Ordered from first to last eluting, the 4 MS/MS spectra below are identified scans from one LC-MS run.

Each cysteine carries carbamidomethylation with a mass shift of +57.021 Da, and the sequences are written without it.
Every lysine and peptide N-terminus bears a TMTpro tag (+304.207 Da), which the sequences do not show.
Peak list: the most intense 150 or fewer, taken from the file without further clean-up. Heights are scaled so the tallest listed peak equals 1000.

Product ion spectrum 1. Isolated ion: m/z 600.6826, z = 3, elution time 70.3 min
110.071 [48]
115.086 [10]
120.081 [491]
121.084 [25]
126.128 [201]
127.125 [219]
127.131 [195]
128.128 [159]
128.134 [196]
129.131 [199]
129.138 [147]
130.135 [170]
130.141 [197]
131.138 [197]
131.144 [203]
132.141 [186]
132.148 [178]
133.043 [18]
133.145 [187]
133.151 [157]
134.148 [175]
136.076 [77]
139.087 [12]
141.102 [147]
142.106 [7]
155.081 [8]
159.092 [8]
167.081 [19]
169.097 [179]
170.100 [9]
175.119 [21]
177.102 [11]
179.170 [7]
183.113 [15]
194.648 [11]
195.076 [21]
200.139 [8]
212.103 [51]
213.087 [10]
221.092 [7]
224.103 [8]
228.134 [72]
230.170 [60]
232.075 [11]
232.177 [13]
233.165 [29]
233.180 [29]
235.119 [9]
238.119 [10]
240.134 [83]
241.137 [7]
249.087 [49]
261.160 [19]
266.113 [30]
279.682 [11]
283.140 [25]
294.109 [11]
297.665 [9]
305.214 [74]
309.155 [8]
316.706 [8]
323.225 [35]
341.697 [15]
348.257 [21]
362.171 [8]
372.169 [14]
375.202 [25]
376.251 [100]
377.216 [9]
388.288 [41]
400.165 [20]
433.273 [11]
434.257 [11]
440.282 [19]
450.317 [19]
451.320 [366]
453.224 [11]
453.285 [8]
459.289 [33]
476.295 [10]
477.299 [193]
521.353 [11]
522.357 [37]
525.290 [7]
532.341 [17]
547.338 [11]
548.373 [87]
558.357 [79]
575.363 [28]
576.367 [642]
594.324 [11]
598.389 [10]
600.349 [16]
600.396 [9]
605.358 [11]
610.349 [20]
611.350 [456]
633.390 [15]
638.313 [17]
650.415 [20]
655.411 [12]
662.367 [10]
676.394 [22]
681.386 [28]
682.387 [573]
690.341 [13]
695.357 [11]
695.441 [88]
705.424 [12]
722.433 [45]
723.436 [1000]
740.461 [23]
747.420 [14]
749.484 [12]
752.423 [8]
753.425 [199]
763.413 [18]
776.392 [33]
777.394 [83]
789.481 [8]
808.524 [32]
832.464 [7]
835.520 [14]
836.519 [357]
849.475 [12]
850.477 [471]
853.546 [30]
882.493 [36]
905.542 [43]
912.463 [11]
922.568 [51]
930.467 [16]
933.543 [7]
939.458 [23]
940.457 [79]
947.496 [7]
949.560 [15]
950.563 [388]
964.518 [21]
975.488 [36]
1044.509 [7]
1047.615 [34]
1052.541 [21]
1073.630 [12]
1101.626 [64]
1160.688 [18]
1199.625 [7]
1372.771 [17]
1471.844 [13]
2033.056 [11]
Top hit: ATVFLNPAACK
Confidence in the match: 99%
Chemical formula: C69[13C]14H136N16[15N]4O21S | Precursor mass error: -0.1 ppm | Matched intensity: 85% | Neutral mass: 1799.026 Da
Labelled peaks:
- imm(F), 120.081
- imm(F) isotope, 121.084
- reporter ion, 126.128
- reporter ion, 127.125
- reporter ion, 127.131
- reporter ion, 128.128
- reporter ion, 128.134
- reporter ion, 129.131
- reporter ion, 129.138
- reporter ion, 130.135
- reporter ion, 130.141
- reporter ion, 131.138
- reporter ion, 131.144
- reporter ion, 132.141
- reporter ion, 132.148
- imm(C(cam)), 133.043
- reporter ion, 133.145
- reporter ion, 133.151
- reporter ion, 134.148
- int. PA-CO, 141.102
- int. PA-CO isotope, 142.106
- int. PA, 169.097
- int. PA isotope, 170.100
- int. LN-CO, 200.139
- int. NP, 212.103
- int. LN, 228.134
- int. AC, 232.075
- int. FL-CO, 233.165
- int. PAA, 240.134
- int. PAA isotope, 241.137
- int. FL, 261.160
- int. NPA, 283.140
- y2-NH3^2+, 297.665
- whole tag, 305.214
- y3^2+, 341.697
- a1, 348.257
- int. FLN, 375.202
- b1, 376.251
- y4^2+, 377.216
- int. PAAC, 400.165
- y1, 451.320
- b2-H2O, 459.289
- b2, 477.299
- a3, 548.373
- b3-H2O, 558.357
- b3, 576.367
- y2-NH3, 594.324
- y2, 611.350
- y3, 682.387
- a4, 695.441
- b4-H2O, 705.424
- b4, 723.436
- y4, 753.425
- a5, 808.524
- b5, 836.519
- y5, 850.477
- a6, 922.568
- b6-NH3, 933.543
- y6-NH3, 947.496
- b6, 950.563
- y6, 964.518
- b7, 1047.615
- b8-NH3, 1101.626

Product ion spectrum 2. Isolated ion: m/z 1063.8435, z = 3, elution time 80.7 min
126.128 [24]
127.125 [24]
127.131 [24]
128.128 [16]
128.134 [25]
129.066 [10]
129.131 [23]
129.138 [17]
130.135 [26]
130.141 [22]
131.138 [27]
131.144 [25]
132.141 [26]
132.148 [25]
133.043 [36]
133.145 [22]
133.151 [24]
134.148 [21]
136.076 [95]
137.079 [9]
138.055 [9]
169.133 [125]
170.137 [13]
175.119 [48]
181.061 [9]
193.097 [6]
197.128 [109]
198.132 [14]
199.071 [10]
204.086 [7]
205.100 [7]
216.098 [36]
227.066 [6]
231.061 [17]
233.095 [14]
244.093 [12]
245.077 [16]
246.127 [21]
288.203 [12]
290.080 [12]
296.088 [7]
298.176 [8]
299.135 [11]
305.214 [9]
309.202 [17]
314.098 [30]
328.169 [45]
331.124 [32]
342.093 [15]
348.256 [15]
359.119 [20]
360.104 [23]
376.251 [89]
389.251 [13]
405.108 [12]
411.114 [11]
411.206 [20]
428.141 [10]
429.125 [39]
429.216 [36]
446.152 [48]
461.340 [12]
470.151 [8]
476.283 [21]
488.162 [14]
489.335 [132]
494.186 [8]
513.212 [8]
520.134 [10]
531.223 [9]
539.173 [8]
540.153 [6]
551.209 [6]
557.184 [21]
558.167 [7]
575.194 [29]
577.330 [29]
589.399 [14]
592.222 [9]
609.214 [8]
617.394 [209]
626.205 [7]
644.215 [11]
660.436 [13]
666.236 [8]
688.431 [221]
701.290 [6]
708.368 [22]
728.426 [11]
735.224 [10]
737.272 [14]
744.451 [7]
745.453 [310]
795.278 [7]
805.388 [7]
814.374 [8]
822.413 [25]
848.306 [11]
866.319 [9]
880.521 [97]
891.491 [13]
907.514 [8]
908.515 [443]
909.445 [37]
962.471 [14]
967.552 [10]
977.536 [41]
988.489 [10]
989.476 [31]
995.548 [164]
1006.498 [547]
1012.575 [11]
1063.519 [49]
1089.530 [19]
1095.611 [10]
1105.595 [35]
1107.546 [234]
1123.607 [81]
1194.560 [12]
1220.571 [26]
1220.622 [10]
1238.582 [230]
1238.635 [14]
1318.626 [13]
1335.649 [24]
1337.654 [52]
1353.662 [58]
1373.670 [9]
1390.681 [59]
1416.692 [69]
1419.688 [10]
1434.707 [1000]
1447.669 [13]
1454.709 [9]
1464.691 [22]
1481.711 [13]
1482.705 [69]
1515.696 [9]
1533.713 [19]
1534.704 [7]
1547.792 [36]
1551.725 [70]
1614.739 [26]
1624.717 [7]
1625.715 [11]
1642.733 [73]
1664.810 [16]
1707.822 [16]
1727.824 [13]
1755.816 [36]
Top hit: AIQAGYSQDDECIPVMTPSNMTSTIR
Confidence in the match: 99%
Chemical formula: C127[13C]7H218N34[15N]2O47S3 | Precursor mass error: -0.8 ppm | Matched intensity: 89% | Protein's organism: Rattus norvegicus | Neutral mass: 3188.509 Da
Labelled peaks:
- reporter ion, 126.128
- reporter ion, 127.125
- reporter ion, 127.131
- reporter ion, 128.128
- reporter ion, 128.134
- int. AG, 129.066
- reporter ion, 129.131
- reporter ion, 129.138
- reporter ion, 130.135
- reporter ion, 130.141
- reporter ion, 131.138
- reporter ion, 131.144
- reporter ion, 132.141
- reporter ion, 132.148
- imm(C(cam)), 133.043
- reporter ion, 133.145
- reporter ion, 133.151
- reporter ion, 134.148
- imm(Y), 136.076
- imm(Y) isotope, 137.079
- int. PV-CO, 169.133
- int. PV-CO isotope, 170.137
- y1, 175.119
- int. PV, 197.128
- int. PV isotope, 198.132
- int. MT-CO, 205.100
- int. SQ, 216.098
- int. DE-H2O, 227.066
- int. DD, 231.061
- int. MT, 233.095
- int. QD, 244.093
- int. DE, 245.077
- y2, 288.203
- int. EC, 290.080
- int. PSN, 299.135
- whole tag, 305.214
- int. PVM, 328.169
- int. SQD, 331.124
- int. DDE-H2O, 342.093
- a1, 348.256
- int. QDD, 359.119
- int. DDE, 360.104
- b1, 376.251
- y3, 389.251
- int. DEC, 405.108
- int. PVMT, 429.216
- int. SQDD, 446.152
- a2, 461.340
- y4, 476.283
- int. QDDE, 488.162
- b2, 489.335
- int. YSQD, 494.186
- int. DDEC, 520.134
- int. PSNMT, 531.223
- y5, 577.330
- a3, 589.399
- b3, 617.394
- a4, 660.436
- b4, 688.431
- y6, 708.368
- b5-NH3, 728.426
- b5, 745.453
- y7-NH3, 805.388
- y7, 822.413
- a6, 880.521
- b6-NH3, 891.491
- b6, 908.515
- y8, 909.445
- a7, 967.552
- b7-H2O, 977.536
- y9-H2O, 988.489
- y9-NH3, 989.476
- b7, 995.548
- y9, 1006.498
- y10-H2O, 1089.530
- a8, 1095.611
- b8-H2O, 1105.595
- y10, 1107.546
- b8, 1123.607
- y11-H2O, 1220.571
- b9-H2O, 1220.622
- y11, 1238.582
- b9, 1238.635
- b10-H2O, 1335.649
- y12, 1337.654
- b10, 1353.662
- y13-H2O, 1416.692
- y13, 1434.707
- a11, 1454.709
- b11-H2O, 1464.691
- b11, 1482.705
- y14, 1547.792
- a12, 1614.739
- b12-H2O, 1624.717
- b12-NH3, 1625.715
- b12, 1642.733
- y15, 1707.822
- a13, 1727.824
- b13, 1755.816

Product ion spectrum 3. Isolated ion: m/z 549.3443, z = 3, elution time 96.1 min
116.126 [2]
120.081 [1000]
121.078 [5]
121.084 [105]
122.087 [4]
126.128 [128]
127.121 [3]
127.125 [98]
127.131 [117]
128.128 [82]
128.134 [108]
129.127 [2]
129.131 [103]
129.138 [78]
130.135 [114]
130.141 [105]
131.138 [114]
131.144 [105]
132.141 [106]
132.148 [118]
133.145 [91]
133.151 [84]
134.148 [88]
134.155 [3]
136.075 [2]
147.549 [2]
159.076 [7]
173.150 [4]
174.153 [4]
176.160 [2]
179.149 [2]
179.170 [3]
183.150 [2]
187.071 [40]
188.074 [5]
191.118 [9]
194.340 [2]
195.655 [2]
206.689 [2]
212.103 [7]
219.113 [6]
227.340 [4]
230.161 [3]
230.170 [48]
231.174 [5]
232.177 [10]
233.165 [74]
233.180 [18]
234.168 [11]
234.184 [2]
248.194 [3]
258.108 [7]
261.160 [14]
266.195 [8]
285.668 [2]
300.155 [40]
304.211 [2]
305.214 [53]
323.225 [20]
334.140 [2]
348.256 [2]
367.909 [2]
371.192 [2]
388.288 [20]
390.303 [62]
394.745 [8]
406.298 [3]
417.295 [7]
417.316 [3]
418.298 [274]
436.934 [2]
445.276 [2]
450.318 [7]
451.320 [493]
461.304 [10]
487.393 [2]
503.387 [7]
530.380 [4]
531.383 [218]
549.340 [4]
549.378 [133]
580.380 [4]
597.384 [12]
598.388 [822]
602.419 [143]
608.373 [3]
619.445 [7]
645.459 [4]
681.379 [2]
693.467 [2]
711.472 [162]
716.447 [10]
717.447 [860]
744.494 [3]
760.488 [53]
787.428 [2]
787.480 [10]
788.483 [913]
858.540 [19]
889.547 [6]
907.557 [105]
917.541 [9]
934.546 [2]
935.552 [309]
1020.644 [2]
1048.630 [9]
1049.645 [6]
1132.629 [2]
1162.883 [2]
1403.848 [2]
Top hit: IIADAFLFK
Confidence in the match: 99%
Chemical formula: C68[13C]14H130N12[15N]4O18 | Precursor mass error: +0.6 ppm | Matched intensity: 94% | Protein's organism: Rattus norvegicus | Neutral mass: 1645.011 Da
Labelled peaks:
- imm(F), 120.081
- imm(F) isotope, 121.084
- imm(F) 2nd isotope, 122.087
- reporter ion, 126.128
- reporter ion, 127.121
- reporter ion, 127.125
- reporter ion, 127.131
- reporter ion, 128.128
- reporter ion, 128.134
- reporter ion, 129.127
- reporter ion, 129.131
- reporter ion, 129.138
- reporter ion, 130.135
- reporter ion, 130.141
- reporter ion, 131.138
- reporter ion, 131.144
- reporter ion, 132.141
- reporter ion, 132.148
- reporter ion, 133.145
- reporter ion, 133.151
- reporter ion, 134.148
- reporter ion, 134.155
- int. AD-CO, 159.076
- int. AD, 187.071
- int. AD isotope, 188.074
- int. AF-CO, 191.118
- int. AF, 219.113
- int. FL-CO, 233.165
- int. FL-CO isotope, 234.168
- int. ADA, 258.108
- int. FL, 261.160
- int. IAD, 300.155
- whole tag, 305.214
- int. DAF, 334.140
- int. IADA, 371.192
- a1, 390.303
- b1, 418.298
- y1, 451.320
- a2, 503.387
- b2, 531.383
- p^3+, 549.340
- y2-H2O, 580.380
- y2, 598.388
- b3, 602.419
- y3, 711.472
- b4, 717.447
- a5, 760.488
- b5, 788.483
- y4, 858.540
- a6, 907.557
- b6-H2O, 917.541
- b6, 935.552
- a7, 1020.644
- b7, 1048.630

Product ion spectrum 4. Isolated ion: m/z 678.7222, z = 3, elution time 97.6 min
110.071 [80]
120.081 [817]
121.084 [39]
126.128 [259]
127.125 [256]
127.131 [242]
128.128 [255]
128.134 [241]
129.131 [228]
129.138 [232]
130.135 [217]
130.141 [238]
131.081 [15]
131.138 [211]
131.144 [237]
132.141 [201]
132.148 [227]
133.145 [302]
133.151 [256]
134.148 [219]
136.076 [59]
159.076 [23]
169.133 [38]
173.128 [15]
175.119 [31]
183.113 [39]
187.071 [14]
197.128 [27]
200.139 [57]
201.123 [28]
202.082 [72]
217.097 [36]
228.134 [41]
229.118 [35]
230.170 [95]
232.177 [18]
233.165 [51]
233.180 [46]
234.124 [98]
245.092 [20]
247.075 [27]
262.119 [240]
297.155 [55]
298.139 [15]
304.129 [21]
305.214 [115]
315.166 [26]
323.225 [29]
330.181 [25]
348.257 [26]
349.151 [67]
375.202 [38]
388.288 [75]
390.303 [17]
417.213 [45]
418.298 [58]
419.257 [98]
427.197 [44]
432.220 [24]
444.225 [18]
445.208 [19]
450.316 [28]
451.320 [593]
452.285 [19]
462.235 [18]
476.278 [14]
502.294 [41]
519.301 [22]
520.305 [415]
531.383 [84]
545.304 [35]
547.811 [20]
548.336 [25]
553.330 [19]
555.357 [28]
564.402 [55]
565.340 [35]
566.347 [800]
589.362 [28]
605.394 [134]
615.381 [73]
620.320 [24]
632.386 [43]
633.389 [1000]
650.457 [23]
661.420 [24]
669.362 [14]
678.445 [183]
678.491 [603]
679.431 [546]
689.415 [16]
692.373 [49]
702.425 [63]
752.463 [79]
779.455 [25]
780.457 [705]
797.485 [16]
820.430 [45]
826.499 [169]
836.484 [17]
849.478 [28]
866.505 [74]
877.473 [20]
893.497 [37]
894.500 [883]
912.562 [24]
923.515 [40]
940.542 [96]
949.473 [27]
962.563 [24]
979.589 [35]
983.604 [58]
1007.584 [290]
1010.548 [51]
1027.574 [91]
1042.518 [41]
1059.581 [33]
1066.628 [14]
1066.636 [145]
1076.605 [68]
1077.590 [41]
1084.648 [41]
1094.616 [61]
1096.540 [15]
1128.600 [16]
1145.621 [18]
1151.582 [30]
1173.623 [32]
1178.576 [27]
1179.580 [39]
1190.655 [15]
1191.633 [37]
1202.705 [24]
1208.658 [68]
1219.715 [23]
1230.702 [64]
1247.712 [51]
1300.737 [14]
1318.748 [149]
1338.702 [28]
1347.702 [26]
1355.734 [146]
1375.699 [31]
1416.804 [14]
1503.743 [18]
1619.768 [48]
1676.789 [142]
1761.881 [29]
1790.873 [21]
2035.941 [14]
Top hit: NTLFNLSNFLDK
Confidence in the match: 99%
Chemical formula: C81[13C]14H150N18[15N]4O26 | Precursor mass error: +0.2 ppm | Matched intensity: 73% | Neutral mass: 2033.145 Da
Labelled peaks:
- imm(F), 120.081
- imm(F) isotope, 121.084
- reporter ion, 126.128
- reporter ion, 127.125
- reporter ion, 127.131
- reporter ion, 128.128
- reporter ion, 128.134
- reporter ion, 129.131
- reporter ion, 129.138
- reporter ion, 130.135
- reporter ion, 130.141
- reporter ion, 131.138
- reporter ion, 131.144
- reporter ion, 132.141
- reporter ion, 132.148
- reporter ion, 133.145
- reporter ion, 133.151
- reporter ion, 134.148
- int. LS-CO, 173.128
- int. LS-H2O, 183.113
- int. NL-CO, 200.139
- int. LS, 201.123
- int. SN, 202.082
- int. NL, 228.134
- int. LD, 229.118
- int. FN-CO, 234.124
- int. FN, 262.119
- int. NLS-H2O, 297.155
- whole tag, 305.214
- int. NLS, 315.166
- int. SNF, 349.151
- int. LFN, 375.202
- b1, 419.257
- y1, 451.320
- int. FNLS, 462.235
- b2-H2O, 502.294
- b2, 520.305
- y2-H2O, 548.336
- y2, 566.347
- a3, 605.394
- b3-H2O, 615.381
- b3, 633.389
- y3-H2O, 661.420
- a4, 752.463
- b4, 780.457
- y4, 826.499
- a5, 866.505
- b5-NH3, 877.473
- b5, 894.500
- y5-NH3, 923.515
- y5, 940.542
- a6, 979.589
- b6, 1007.584
- y6-NH3, 1010.548
- y6, 1027.574
- a7, 1066.628
- b7-H2O, 1076.605
- b7-NH3, 1077.590
- b7, 1094.616
- b8-H2O, 1190.655
- b8-NH3, 1191.633
- b8, 1208.658
- b9-NH3, 1338.702
- b9, 1355.734

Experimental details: Species sampled: Rattus norvegicus. Sample conditions: material: hippocampus; time: young adult (8 weeks old at start); tmt mix: ethanol gavage and water gavage rats; fraction: 20. The digesting enzyme was trypsin. Source instrument: Q Exactive HF.